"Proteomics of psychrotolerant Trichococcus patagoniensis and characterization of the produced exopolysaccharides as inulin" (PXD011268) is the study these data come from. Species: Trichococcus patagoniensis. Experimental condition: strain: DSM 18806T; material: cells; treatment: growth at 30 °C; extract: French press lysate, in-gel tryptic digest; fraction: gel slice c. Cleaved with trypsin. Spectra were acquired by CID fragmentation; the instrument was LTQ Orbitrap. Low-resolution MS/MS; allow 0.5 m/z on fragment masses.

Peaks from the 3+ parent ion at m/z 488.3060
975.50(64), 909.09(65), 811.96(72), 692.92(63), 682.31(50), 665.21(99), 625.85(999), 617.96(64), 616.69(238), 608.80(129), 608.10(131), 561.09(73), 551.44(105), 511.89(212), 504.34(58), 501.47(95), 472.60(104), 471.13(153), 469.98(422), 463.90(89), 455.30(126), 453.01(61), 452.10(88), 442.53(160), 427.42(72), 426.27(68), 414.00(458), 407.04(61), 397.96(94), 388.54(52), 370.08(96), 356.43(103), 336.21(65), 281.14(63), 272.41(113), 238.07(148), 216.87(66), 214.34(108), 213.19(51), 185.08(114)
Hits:
1) VLEVLDLVGLKHK (secure, 99%)
Formula: C68H119N17O18
Bonds covered: 6 of 12
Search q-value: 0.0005
Protein match: Cell division ATP-binding protein FtsE (ftsE, A0A2T5IMJ0)
Species: Trichococcus patagoniensis
Assignments:
397.96  y7²⁺
455.30  y8²⁺
511.89  y9²⁺
625.85  y11²⁺
682.31  y12²⁺
213.19  b2
469.98  b9²⁺
185.08  a2